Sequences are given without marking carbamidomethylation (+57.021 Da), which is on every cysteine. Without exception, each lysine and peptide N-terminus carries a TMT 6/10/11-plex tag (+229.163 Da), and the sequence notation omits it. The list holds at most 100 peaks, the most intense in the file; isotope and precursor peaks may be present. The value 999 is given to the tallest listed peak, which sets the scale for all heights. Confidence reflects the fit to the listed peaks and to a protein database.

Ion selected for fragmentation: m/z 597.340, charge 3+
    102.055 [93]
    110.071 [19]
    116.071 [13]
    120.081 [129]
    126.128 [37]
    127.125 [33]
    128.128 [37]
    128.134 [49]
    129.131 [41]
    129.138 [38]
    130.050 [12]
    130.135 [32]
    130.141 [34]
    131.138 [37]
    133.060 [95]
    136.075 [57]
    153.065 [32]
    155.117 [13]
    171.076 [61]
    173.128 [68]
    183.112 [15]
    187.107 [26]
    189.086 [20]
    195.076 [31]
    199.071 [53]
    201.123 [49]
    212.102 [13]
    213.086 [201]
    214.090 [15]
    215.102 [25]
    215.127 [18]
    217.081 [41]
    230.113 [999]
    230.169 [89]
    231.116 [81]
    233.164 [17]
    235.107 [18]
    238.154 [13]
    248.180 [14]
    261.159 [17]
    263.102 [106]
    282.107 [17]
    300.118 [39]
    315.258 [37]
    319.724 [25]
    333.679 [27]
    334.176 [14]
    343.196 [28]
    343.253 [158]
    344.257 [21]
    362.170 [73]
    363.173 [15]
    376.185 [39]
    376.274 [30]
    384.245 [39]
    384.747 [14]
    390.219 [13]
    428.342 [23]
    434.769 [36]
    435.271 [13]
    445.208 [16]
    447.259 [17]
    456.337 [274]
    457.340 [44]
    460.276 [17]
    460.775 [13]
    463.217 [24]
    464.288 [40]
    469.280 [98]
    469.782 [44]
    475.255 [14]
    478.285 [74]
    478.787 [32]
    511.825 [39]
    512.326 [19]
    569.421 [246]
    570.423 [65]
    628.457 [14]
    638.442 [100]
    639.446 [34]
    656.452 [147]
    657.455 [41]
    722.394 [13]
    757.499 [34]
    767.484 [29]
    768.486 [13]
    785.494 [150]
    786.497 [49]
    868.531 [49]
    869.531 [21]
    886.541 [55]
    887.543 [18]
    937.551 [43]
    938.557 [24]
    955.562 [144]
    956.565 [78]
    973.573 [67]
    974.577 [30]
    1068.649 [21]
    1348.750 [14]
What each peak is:
mz,ion
133.060,y1+
230.113,y2+
343.196,y3+
343.253,b1+
456.337,b2+
569.421,b3+
656.452,b4+
785.494,b5+
886.541,b6+
973.573,b7+
1348.750,b10+
212.102,y2-H2O+
213.086,y2-NH3+
638.442,b4-H2O+
767.484,b5-H2O+
868.531,b6-H2O+
955.562,b7-H2O+
1068.649,b8-H2O+
315.258,a1+
428.342,a2+
628.457,a4+
757.499,a5+
171.076,internal TS-H2O
173.128,internal LS-CO
183.112,internal LS-H2O
187.107,internal DV-CO
189.086,internal TS
199.071,internal SE-H2O
201.123,internal LS
215.102,internal DV
217.081,internal SE
233.164,internal IF-CO
235.107,internal FD-CO
261.159,internal IF
263.102,internal FD
362.170,internal FDV
376.185,internal IFD
463.217,internal SIFD
475.255,internal IFDV
102.055,imm(E)
120.081,imm(F)
230.169,cleaved tag
126.128,tag reporter
127.125,tag reporter
128.128,tag reporter
128.134,tag reporter
129.131,tag reporter
129.138,tag reporter
130.135,tag reporter
130.141,tag reporter
131.138,tag reporter
214.090,y2-NH3+ isotope
231.116,y2+ isotope
344.257,b1+ isotope
363.173,internal FDV isotope
457.340,b2+ isotope
570.423,b3+ isotope
639.446,b4-H2O+ isotope
657.455,b4+ isotope
768.486,b5-H2O+ isotope
786.497,b5+ isotope
869.531,b6-H2O+ isotope
887.543,b6+ isotope
956.565,b7-H2O+ isotope
974.577,b7+ isotope
Rank 1: LILSETSIFDVLPN (confident)
Modifications: only the fixed ones | Calculated mass: 1789.0076 Da | Explained intensity: 83% | Backbone bonds with an ion: 11 of 13 | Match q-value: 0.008 | Observed mass: 1788.998 Da | Termini: one end was not made by the enzyme | Order not shown by the fragments: I8-D10

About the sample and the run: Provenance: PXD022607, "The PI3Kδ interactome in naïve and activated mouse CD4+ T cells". The biological source of the sample is Mus musculus. Sample conditions: material: CD4+ T cell blasts; extract: streptavidin affinity purification; mixed: p110δ-AviTag vs control pull-down, unstimulated vs TCR-stimulated. The protein sample was treated with trypsin for digestion. Spectra from Q Exactive Plus, fragmentation method HCD.